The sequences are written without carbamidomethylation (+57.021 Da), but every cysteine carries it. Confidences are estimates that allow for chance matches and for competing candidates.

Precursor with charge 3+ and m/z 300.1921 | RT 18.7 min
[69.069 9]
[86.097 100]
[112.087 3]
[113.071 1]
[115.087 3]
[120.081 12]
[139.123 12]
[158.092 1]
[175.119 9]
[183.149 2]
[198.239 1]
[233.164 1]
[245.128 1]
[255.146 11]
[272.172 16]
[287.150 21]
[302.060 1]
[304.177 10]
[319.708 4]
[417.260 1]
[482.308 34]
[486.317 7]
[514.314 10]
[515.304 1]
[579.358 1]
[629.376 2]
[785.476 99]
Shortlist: {"IFRPIPR": 0.99}
Modified residues: none; Formula: C43H71N13O8; Theoretical neutral mass: 897.5549 Da; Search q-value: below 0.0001; Protein: Uncharacterized protein (SMACR_02143, A0A8S8ZYD8); Protein positions: 15-21; Stretches of unproven order: none
Peak identities:
175.119	y1
272.172	y2
482.308	y4
319.708	y5 2+
785.476	y6
417.260	b3
514.314	b4
158.092	y1-NH3
255.146	y2-NH3
233.164	a2
486.317	a4
304.177	internal-FR
86.097	immonium L/I
112.087	immonium R-NH3
120.081	immonium F

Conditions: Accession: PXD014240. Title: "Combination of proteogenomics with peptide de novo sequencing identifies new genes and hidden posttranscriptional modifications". Sampled organism(s): Sordaria macrospora. Recorded for this sample: strain: R19027 (wild type); genotype: wild type; genome: PRJNA391581; material: mycelium; time: 7 days; medium: BMM liquid medium; method: trypsin digestion, pH 8. Proteolytic enzyme: trypsin.